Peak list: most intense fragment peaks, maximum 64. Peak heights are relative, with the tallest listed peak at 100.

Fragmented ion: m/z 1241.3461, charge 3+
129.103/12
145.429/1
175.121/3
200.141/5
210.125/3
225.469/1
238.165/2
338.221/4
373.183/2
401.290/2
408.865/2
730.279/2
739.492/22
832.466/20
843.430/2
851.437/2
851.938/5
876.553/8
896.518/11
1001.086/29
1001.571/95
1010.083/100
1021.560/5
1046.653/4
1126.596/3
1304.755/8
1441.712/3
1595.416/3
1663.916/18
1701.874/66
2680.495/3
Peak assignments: 175.121 = y(1) +R | 401.290 = y(3) +II | 739.492 = y(6) +PQI | 876.553 = y(7) +H | 1046.653 = y(9) +GL | 1304.755 = y(11) +EE | 1663.916 = y(14) +PYV | 832.466 = y(14)(2+) | 896.518 = y(15)(2+) +K | 1010.083 = y(17)(2+) +QV | 1001.086 = y(17)-H2O(2+) | 1001.571 = y(17)-NH3(2+) | 1021.560 = b(20)-NH3(2+) | 129.103 = a(2)
Best candidate: VGDGTTSVTLLAAEFLKQVKPYVEEGLHPQIIIR (prob. 0.90)
Modifications: none | Molecular formula: C170H277N43O50 | Precursor error: -7.8 ppm | Explained intensity: 75% | Measured neutral mass: 3721.016 Da

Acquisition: Sample species: Homo sapiens. Fragmentation | HCD.